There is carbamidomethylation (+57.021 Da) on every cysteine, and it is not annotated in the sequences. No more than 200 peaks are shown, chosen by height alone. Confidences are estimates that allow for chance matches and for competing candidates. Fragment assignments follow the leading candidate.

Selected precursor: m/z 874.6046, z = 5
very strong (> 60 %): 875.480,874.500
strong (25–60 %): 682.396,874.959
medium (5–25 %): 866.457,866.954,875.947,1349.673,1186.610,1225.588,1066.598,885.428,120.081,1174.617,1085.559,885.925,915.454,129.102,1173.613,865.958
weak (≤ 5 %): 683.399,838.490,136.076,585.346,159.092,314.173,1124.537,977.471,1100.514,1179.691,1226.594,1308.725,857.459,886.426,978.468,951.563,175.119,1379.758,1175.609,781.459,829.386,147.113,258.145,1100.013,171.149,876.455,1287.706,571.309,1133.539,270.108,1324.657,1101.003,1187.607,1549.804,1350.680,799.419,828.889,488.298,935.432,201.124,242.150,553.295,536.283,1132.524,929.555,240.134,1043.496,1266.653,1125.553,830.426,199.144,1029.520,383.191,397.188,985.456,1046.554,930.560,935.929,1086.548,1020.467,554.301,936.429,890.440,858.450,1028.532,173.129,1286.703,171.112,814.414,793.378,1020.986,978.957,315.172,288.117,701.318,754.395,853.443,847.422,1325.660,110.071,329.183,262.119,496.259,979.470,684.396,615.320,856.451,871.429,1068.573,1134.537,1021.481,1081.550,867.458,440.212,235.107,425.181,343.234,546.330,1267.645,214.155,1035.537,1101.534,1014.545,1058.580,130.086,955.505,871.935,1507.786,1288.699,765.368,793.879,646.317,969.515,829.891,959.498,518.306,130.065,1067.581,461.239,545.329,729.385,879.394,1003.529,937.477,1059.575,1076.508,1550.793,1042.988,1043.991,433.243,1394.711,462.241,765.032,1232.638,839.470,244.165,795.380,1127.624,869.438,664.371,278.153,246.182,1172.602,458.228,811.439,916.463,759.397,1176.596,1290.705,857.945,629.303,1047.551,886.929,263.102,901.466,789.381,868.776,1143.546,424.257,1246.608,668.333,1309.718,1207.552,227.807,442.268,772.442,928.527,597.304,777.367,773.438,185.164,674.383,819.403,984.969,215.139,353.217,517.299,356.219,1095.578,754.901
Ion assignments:
y1 +K	147.113
y7	853.443
y16^2	935.432
y17^2 +V	984.969
y18^2 +A	1020.467
y21^2 +ENM	1207.552
b6	668.333
b14^2	793.378
b15^2 +A	828.889
b16^2 +L	885.428
b18^2 +WE	1042.988
b19^2 +N	1100.013
b20^3 +M	777.367
y1-H2O	129.102
y1-NH3	130.086
b11-NH3^2	597.304
a3	258.145
Imm-H	110.071
Imm-F	120.081
Imm-W	159.092
b14^2+i	793.879
b15^2+i	829.386
b15^2+2i	829.891
b16^2+i	885.925
b16^2+2i	886.426
b16^2+3i	886.929
y16^2+i	935.929
y16^2+2i	936.429
b18^2+i	1043.496
b18^2+2i	1043.991
b19^2+i	1100.514
Interpretation: GEVRPELGSREDMEALWENMAVIDCFASDHAPHTLEEK
How sure: uncertain, 60%
Also possible: something else [uncertain, 40%]
Probably mixed in: LGSIAEIDLGVPPPIMK (2+), giving b2 171.112, y2 278.153, b5 442.268, b6 571.309, y5 585.346, y6 682.396, b7 684.396, b8 799.419, y8 838.490, y10 1066.598, y11 1179.691, y12 1308.725, y13 1379.758

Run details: Sample organism: Mus musculus. The peptides result from digestion with trypsin. Data were collected with HCD fragmentation on Orbitrap Exploris 480.